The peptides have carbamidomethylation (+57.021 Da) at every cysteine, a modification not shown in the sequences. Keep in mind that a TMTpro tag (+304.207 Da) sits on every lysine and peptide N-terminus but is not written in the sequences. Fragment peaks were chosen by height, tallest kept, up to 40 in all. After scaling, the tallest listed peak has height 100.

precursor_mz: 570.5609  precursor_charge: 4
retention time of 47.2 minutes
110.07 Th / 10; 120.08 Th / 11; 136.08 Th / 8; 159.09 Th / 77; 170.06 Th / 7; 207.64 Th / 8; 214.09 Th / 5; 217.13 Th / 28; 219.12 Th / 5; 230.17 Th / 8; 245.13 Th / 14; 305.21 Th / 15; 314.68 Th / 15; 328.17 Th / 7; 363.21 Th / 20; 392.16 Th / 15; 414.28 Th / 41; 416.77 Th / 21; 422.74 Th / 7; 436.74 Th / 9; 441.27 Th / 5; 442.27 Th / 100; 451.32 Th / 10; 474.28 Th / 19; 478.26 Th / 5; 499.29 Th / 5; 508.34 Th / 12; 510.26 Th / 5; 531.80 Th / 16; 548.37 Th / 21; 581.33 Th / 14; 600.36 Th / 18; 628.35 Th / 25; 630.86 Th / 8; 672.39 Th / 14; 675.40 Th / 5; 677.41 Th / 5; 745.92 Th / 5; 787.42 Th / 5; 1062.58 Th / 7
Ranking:
  HWPFM(+15.99)VVN(+0.98)DAGRPK | 99%
Mods: oxidation on M5 and deamidation on N8 | Monoisotopic mass: 2278.2178 Da | Intensity explained: 82% | Protein: Heat shock cognate 71 kDa protein (HSPA8, P11142) | Position in protein: 89-102 | Species: Homo sapiens | Measured neutral mass: 2278.214 Da
Identified fragments: 110.07 Imm-H, 120.08 Imm-F, 159.09 Imm-W, 217.13 internal PF-CO, 245.13 internal PF, 305.21 whole tag, 314.68 b2 2+, 363.21 b3 2+, 392.16 internal PFM(+15.99), 414.28 a1, 416.77 y5 2+, 436.74 b4 2+, 442.27 b1, 451.32 y1, 474.28 y6 2+, 510.26 b5 2+, 531.80 y7 2+, 548.37 y2, 581.33 y8 2+, 600.36 a2, 628.35 b2, 630.86 y9 2+, 1062.58 y7

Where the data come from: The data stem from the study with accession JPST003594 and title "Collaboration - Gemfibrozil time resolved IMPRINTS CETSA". This one is from Homo sapiens. PC3 cells treated with gemfibrozil or DMSO, heat-challenged at several temperatures, soluble proteins digested, TMT16 labelled and pooled per temperature, fractionated offline, analysed on a Q Exactive. Proteins were digested with trypsin. How were the spectra acquired? On Q Exactive, using HCD.